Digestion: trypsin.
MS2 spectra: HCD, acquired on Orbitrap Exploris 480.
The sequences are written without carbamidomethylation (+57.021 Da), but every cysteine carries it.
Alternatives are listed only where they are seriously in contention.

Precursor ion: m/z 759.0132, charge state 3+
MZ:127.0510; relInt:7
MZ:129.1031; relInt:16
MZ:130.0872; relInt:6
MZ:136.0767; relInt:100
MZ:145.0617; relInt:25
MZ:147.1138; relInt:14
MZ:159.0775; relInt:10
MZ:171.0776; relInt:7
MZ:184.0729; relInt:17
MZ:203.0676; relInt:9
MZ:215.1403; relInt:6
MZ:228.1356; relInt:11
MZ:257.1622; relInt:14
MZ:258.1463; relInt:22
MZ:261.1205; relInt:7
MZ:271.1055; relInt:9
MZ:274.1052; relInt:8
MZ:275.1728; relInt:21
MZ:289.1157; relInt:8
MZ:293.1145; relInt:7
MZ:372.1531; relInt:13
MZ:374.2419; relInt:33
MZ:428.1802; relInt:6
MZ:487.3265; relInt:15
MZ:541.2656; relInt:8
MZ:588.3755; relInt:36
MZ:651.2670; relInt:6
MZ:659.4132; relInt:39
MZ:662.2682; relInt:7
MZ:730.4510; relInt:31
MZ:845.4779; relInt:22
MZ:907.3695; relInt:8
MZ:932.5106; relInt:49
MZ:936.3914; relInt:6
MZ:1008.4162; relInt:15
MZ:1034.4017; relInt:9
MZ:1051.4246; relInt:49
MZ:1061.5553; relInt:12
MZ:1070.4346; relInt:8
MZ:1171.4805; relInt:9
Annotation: {"147.11": "y1", "275.17": "y2", "374.24": "y3", "487.33": "y4", "588.38": "y5", "659.41": "y6", "730.45": "y7", "845.48": "y8", "932.51": "y9", "1061.56": "y10", "145.06": "b1", "289.12": "b3", "936.39": "b9", "1051.42": "b10", "129.10": "y1-H2O", "130.09": "y1-NH3", "257.16": "y2-H2O", "258.15": "y2-NH3", "184.07": "b2-H2O", "271.11": "b3-H2O", "372.15": "b4-H2O", "1034.40": "b10-NH3", "261.12": "a3", "203.07": "int. SD", "215.14": "int. TI", "228.14": "int. VQ", "274.11": "int. SDA", "293.11": "int. YE", "136.08": "immonium Y"}
Best hit: [Carbamyl]-TGSTSSKEDDYESDAATIVQK
Confidence in the match: 0.90
Modified residues: carbamylation on the N-terminus; Elemental formula: C92H147N25O42; Theoretical neutral mass: 2274.0135 Da; Backbone bonds with an ion: 14 of 20; Neutral mass: 2274.018 Da